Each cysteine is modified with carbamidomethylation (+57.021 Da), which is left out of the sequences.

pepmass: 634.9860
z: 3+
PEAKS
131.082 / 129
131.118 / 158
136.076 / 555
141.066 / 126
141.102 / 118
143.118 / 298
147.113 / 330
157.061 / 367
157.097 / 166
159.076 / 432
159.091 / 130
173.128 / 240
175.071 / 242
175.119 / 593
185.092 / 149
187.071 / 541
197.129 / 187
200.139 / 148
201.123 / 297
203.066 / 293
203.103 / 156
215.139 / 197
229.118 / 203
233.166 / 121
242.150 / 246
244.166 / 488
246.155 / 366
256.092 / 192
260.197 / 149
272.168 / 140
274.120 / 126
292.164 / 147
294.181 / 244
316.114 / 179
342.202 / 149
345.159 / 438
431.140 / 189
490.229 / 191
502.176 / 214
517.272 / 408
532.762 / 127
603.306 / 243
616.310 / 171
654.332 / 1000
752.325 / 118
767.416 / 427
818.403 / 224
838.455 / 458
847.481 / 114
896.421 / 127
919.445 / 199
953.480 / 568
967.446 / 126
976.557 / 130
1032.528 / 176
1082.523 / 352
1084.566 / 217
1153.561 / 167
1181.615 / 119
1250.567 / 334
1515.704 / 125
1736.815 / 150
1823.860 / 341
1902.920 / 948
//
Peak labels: y1 175.119 | b2 242.150 | y2 246.155 | y4 490.229 | y5 603.306 | y7 818.403 | y8 919.445 | y9 1032.528 | y13-NH3 1515.704
Possible identities: {"LQEENKELTSQLEDAR": "90%"}
Modifications: none
Formula: C78H131N23O32
Precursor mass error: +1.6 ppm
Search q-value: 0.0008
From protein: Golgb1 protein (Golgb1, B2RWW2)
Organism: Mus musculus
Residues the ladder does not order: L1-Q2, E3-E7, S10-Q11, E13-D14

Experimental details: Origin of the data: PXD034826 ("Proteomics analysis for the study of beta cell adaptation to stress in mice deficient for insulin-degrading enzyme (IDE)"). The sample comes from Mus musculus. The sample: strain: NOD; material: pancreatic islets. Peptides were produced with trypsin as the protease. The spectra were recorded on timsTOF. Multiply charged fragments may be listed at their singly charged m/z, since the data were charge-deconvoluted.